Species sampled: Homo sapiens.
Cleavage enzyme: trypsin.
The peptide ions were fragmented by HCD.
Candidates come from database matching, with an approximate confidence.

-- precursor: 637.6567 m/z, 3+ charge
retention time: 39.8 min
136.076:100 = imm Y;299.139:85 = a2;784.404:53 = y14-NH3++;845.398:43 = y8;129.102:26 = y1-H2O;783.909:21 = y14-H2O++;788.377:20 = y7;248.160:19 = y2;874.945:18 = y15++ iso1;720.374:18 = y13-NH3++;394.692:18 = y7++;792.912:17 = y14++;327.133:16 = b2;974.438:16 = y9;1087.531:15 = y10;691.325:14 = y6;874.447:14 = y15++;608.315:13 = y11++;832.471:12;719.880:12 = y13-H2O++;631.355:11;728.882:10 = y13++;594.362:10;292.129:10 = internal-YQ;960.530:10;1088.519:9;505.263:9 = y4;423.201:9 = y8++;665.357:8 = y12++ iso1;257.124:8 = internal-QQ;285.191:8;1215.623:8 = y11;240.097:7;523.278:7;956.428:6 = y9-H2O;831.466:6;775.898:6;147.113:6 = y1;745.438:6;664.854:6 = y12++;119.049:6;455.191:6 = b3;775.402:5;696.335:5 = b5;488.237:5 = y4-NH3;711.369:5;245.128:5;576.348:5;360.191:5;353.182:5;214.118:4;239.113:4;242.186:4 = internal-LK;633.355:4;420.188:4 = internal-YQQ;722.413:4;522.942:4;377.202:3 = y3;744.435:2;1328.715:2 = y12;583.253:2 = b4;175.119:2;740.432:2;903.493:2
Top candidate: YYQQLKLEGPGEQETK
Confidence: firm, 99%
PTMs: none
Calculated monoisotopic mass: 1909.9422 Da
Mass error: +3.2 ppm
Explained intensity: 81%
Backbone bonds with an ion: 14 of 15
From protein: Equilibrative nucleoside transporter 1 (SLC29A1, Q99808)
Residues: 234-249
Species: Homo sapiens